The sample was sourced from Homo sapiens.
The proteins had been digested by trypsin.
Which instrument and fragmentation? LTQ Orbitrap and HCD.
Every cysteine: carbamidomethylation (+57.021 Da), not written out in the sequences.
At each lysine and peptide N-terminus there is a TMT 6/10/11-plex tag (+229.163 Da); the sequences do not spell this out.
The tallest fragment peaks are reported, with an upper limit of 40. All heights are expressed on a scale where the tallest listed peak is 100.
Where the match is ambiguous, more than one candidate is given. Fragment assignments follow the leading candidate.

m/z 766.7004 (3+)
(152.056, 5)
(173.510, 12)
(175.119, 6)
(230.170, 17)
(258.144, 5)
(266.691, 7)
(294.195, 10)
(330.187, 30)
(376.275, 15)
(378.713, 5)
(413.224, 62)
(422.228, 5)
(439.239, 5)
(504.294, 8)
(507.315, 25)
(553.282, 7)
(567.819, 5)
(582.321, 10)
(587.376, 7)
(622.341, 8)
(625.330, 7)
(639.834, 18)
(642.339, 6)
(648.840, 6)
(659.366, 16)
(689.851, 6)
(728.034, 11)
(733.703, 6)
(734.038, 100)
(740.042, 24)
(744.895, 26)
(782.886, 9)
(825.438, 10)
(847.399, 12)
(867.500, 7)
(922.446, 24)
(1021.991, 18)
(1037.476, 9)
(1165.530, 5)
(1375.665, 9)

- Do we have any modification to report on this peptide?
  Yes, this peptide carries phosphorylation on S6.

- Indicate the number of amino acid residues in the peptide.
  A total of 16 residues.

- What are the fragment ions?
  tag ion	230.170
b4^2	330.187
y1	376.275
b5^2	378.713
b6-H3PO4^2	413.224
y2	507.315
b9-H3PO4^2	582.321
y3	622.341
b10-H3PO4^2	639.834
b4-NH3	642.339
b4	659.366
precursor-H3PO4^3	734.038
b6-H3PO4	825.438
b14-H3PO4^2	847.399
y6	922.446
y7	1037.476
y8	1165.530
y10	1375.665

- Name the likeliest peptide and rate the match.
  #1 ASRDPS[+79.9663]PIQDGNEDMK | 99%